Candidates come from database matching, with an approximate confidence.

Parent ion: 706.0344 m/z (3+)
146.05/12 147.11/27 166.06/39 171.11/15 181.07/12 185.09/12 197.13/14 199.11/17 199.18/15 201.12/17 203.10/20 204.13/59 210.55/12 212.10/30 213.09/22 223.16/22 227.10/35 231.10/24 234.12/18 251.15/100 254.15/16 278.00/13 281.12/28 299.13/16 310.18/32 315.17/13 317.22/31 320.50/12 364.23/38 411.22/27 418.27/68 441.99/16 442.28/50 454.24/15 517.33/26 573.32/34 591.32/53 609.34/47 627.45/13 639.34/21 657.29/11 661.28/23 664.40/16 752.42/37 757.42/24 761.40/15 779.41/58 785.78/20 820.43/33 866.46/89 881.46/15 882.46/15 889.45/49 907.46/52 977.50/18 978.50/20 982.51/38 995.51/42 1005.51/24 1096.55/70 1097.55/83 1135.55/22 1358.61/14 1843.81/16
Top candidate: LHLGSTPNSLTESDFVTLGK 0.99
Modified residues: none
Precursor error: -1.6 ppm
Share of listed intensity explained: 61%
Backbone bonds with an ion: 14 of 19
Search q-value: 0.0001
Protein's organism: Sparus aurata
Observed mass: 2115.081 Da
Fragment matches: 251.15 = b2, 866.46 = y8, 1097.55 = y10+i, 1096.55 = y10, 418.27 = y4, 204.13 = y2, 591.32 = b6-18, 907.46 = b9, 889.45 = b9-18, 609.34 = b6, 995.51 = y9, 364.23 = b3, 820.43 = b8, 317.22 = y3, 212.10 = int PN, 281.12 = int PNS-18, 147.11 = y1, 517.33 = y5, 231.10 = int TE, 223.16 = a2, 213.09 = int TE-18, 203.10 = int TE-28, 978.50 = y9-18+i, 977.50 = y9-18, 201.12 = y4-17^2, 199.11 = int TP, 299.13 = int PNS, 664.40 = y6, 454.24 = b9^2, 171.11 = int LG, 315.17 = int NSL

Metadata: Sampled organism(s): Sparus aurata. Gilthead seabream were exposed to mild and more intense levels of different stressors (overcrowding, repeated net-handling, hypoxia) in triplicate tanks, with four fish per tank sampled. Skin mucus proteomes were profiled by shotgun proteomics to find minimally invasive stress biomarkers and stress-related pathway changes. Recorded for this sample: material: skin mucus; treatment: hypoxia. The protease used was trypsin. Analysis was carried out on Q Exactive.